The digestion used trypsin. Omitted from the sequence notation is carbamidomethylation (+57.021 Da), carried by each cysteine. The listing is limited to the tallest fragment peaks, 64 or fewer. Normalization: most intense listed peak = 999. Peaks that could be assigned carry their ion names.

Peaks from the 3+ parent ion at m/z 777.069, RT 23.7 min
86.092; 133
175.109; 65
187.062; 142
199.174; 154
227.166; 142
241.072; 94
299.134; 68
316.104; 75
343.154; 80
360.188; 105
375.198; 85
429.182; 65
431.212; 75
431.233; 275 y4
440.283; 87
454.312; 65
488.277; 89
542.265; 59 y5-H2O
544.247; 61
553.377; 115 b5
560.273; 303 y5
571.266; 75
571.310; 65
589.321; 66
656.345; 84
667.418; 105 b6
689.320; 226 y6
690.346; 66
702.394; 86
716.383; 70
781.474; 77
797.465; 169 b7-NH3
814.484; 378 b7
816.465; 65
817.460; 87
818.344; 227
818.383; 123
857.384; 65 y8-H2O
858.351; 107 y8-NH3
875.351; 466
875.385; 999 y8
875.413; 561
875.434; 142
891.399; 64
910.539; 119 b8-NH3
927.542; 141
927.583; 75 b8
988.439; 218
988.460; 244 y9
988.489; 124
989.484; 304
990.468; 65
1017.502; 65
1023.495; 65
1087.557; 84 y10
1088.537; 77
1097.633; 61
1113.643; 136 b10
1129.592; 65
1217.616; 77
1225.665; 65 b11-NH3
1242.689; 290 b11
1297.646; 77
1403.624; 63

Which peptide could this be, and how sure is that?
- IILNVNFIGEEVLGEEEANAR: 99%

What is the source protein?
L-glutamate gamma-semialdehyde dehydrogenase (F7218_02085, A0A7K1NZN3, Helicobacter pylori), residues 138 to 158 (not unique: other genes encoding it, 19).